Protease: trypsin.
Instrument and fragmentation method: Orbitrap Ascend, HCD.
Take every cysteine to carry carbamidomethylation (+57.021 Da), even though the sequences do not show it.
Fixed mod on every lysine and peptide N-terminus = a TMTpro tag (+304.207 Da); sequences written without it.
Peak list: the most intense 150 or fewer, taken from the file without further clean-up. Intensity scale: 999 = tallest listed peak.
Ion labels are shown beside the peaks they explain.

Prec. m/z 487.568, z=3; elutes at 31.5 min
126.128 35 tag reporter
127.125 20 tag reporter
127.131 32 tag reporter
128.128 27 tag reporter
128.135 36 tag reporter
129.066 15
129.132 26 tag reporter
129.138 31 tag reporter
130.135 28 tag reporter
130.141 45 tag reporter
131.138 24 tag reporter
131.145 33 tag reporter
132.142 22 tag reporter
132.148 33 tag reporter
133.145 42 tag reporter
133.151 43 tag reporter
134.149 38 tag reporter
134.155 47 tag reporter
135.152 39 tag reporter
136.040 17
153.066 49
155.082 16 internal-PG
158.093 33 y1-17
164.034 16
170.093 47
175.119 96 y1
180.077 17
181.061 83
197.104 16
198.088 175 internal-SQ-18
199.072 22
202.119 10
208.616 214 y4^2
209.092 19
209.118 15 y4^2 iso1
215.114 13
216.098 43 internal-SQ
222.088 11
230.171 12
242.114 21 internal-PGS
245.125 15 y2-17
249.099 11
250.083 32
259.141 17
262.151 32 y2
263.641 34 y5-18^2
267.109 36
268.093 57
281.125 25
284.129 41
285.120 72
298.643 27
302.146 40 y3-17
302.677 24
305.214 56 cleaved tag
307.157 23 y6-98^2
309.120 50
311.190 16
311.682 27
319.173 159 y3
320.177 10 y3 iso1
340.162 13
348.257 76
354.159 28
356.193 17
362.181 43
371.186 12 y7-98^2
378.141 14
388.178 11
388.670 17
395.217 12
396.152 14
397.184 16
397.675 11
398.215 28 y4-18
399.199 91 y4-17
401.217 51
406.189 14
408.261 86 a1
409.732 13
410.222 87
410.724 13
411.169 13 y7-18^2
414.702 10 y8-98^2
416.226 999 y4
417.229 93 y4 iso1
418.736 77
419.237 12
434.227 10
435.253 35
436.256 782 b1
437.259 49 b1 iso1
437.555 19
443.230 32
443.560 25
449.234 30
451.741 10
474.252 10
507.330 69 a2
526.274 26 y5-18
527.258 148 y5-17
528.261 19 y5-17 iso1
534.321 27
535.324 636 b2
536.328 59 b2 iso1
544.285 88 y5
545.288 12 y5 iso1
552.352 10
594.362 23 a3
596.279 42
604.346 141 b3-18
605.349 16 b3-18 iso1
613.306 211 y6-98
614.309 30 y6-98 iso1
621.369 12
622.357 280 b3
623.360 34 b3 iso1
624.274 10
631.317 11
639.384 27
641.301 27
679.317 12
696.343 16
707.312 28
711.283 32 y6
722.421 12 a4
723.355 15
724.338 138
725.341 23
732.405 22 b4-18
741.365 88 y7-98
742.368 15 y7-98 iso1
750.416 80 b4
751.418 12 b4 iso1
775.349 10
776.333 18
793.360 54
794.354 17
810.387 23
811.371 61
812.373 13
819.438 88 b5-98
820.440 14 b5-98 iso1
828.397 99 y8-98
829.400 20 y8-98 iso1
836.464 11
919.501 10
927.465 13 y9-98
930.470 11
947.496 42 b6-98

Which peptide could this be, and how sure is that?
MVSQS(ph)QPGSR
How sure: almost certain
Other possibilities: n/a

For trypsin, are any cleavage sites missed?
None present.